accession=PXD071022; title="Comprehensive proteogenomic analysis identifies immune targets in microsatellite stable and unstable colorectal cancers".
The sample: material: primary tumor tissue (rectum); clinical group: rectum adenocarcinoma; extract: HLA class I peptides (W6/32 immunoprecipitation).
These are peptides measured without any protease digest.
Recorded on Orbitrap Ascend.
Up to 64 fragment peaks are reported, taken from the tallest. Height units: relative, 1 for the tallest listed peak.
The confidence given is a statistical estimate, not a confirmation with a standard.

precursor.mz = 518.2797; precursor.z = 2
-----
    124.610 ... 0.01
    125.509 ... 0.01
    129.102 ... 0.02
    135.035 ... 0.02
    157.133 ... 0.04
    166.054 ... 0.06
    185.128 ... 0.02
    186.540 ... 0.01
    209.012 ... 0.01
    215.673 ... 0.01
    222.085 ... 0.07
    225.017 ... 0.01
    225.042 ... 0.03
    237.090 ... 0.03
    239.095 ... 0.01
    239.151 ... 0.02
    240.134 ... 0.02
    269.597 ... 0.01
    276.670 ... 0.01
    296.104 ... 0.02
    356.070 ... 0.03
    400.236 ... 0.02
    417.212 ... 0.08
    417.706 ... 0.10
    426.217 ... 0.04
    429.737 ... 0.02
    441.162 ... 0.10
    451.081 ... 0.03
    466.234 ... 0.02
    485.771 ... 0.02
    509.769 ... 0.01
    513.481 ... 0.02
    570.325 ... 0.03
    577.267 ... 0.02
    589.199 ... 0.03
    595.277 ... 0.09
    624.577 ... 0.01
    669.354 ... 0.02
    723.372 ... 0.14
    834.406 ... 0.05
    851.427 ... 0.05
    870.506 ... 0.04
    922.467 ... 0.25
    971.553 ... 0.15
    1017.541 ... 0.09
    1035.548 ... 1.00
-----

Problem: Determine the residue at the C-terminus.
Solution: That is methionine (M).

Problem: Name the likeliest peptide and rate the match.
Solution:
#1 LAQKEKTAM[Oxidation] 99%

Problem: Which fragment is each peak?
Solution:
a2	157.133
y1	166.054
b2	185.128
y2	237.090
b7 2+	400.236
y7-H2O 2+	417.212
y7-NH3 2+	417.706
y7 2+	426.217
y4	466.234
parent-NH3 2+	509.769
b5	570.325
y5-H2O	577.267
y5	595.277
y6	723.372
y7-NH3	834.406
y7	851.427
b8	870.506
y8	922.467
parent	1035.548

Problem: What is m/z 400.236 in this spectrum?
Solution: The peak at m/z 400.236 is assigned to b7 2+, which represents the first 7 residues (LAQKEKT), charge 2+.